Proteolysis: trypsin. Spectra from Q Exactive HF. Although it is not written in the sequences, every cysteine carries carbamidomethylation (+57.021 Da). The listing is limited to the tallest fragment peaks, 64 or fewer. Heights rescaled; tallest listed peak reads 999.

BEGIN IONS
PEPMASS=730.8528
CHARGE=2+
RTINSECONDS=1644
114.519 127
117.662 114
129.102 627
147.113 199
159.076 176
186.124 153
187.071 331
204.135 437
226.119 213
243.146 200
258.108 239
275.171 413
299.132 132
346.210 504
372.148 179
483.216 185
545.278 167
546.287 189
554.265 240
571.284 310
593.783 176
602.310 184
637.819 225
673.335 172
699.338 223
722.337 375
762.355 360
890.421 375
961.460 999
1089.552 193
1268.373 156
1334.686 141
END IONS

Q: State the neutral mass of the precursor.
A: Neutral mass = 2 × (m/z − 1.00728) = 1459.691 Da.

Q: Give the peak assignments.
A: 147.113 is y1, 204.135 is y2, 275.171 is y3, 346.210 is y4, 546.287 is y6, 762.355 is y8, 890.421 is y9, 961.460 is y10, 1089.552 is y11, 545.278 is y11^2, 602.310 is y12^2, 637.819 is y13^2, 673.335 is y14^2, 187.071 is b2, 258.108 is b3, 372.148 is b4, 571.284 is b6, 699.338 is b7, 129.102 is y1-H2O, 186.124 is y2-H2O, 593.783 is y12-NH3^2, 483.216 is b5-NH3, 554.265 is b6-NH3, 159.076 is a2, 722.337 is p-NH3^2, 243.146 is int(NK)

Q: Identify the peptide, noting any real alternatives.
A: DAANKAQSEAEAAGK
Conf.: 0.99

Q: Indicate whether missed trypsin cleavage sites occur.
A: 1, namely after K5.

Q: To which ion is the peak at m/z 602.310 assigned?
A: The signal at m/z 602.310 is annotated y12^2: the last 12 residues (NKAQSEAEAAGK), charge 2+.